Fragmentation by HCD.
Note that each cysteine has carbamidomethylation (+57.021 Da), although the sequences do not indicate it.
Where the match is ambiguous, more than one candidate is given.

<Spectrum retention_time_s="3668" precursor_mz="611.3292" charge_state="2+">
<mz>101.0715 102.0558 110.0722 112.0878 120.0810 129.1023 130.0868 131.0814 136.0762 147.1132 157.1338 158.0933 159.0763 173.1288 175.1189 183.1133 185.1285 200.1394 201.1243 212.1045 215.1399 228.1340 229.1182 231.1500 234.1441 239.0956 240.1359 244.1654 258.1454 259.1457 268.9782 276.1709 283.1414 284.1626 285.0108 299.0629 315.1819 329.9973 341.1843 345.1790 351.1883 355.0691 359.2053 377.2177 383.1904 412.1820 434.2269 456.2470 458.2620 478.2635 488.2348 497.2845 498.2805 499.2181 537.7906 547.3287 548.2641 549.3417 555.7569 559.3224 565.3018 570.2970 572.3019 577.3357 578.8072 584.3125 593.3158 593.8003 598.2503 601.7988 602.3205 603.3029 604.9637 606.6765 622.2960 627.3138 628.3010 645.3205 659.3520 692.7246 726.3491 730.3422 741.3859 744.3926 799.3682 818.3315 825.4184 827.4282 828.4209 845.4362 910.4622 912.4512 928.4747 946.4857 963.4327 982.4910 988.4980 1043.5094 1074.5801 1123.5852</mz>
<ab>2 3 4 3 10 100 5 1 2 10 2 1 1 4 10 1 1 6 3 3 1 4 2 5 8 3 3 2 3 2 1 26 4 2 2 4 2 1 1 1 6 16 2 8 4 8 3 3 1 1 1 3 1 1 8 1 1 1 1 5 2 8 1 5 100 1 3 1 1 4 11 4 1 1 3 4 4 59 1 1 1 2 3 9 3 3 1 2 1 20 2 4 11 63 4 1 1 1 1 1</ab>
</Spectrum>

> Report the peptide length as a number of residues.
It has 11 residues.

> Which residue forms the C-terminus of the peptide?
K, that is, lysine.

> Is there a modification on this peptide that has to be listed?
Nope.

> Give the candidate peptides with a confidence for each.
1) FKTTVPNAESK | 99%

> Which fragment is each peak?
imm E 102.06; imm F 120.08; y1-H2O+ 129.10; y1-NH3+ 130.09; y1+ 147.11; internal TV-CO 173.13; internal TV-H2O 183.11; internal TV 201.12; internal PN 212.10; y2+ 234.14; b2-NH3+ 259.15; b2+ 276.17; internal PNA 283.14; y3-H2O+ 345.18; b3-H2O+ 359.21; b3+ 377.22; internal PNAE 412.18; y4+ 434.23; b4+ 478.26; internal PNAES 499.22; y10++ 537.79; y5+ 548.26; a5+ 549.34; b5-H2O+ 559.32; b5+ 577.34; p-H2O++ 602.32; y6-H2O+ 627.31; y6-NH3+ 628.30; y6+ 645.32; y7+ 744.39; y8-H2O+ 827.43; y8-NH3+ 828.42; y8+ 845.44; y9-H2O+ 928.47; y9+ 946.49; b9+ 988.50; y10+ 1074.58